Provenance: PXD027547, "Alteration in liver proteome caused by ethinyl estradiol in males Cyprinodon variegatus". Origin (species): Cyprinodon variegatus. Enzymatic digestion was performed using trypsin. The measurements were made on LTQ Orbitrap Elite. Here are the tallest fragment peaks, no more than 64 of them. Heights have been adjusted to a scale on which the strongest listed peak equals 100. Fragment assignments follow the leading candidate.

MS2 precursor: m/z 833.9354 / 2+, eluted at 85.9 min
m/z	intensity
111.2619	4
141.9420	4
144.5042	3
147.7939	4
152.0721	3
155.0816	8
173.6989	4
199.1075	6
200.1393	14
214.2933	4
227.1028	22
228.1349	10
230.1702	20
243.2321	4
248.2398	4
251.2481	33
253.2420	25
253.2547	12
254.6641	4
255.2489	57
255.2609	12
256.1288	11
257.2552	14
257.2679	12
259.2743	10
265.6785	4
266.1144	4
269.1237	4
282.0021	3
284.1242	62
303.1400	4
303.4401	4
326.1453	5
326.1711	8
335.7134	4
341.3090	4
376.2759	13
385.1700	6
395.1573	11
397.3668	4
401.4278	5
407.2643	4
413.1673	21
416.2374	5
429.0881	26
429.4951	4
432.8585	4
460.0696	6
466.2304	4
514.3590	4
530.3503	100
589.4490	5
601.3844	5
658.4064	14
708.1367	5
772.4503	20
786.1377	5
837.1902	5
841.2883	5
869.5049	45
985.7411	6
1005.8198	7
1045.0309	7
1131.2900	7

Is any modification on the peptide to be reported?
Yes, it has acetylation on the N-terminus and a TMT 6/10/11-plex tag on K16.

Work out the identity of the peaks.
| m/z | ion |
|---|---|
| 376.2759 | y1+ +K(tmt) |
| 530.3503 | y3+ +PG |
| 601.3844 | y4+ +A |
| 658.4064 | y5+ +G |
| 772.4503 | y7+ +GG |
| 869.5049 | y8+ +P |
| 284.1242 | b3+ +(ac)-SGP |
| 413.1673 | b4+ +E |
| 266.1144 | b3-H2O+ |
| 395.1573 | b4-H2O+ |
| 256.1288 | a3+ |
| 385.1700 | a4+ |
| 155.0816 | internal-GP |
| 199.1075 | internal-TP |
| 227.1028 | internal-PE |
| 269.1237 | internal-PGGG |
| 326.1711 | internal-PEV |
| 230.1702 | whole tag |

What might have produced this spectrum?
1. (ac)-SGPEVANTPGGGAPGK(tmt) (confidence 0.99)

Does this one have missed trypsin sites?
No missed sites.

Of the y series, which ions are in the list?
y1, y3, y4, y5, y7 and y8.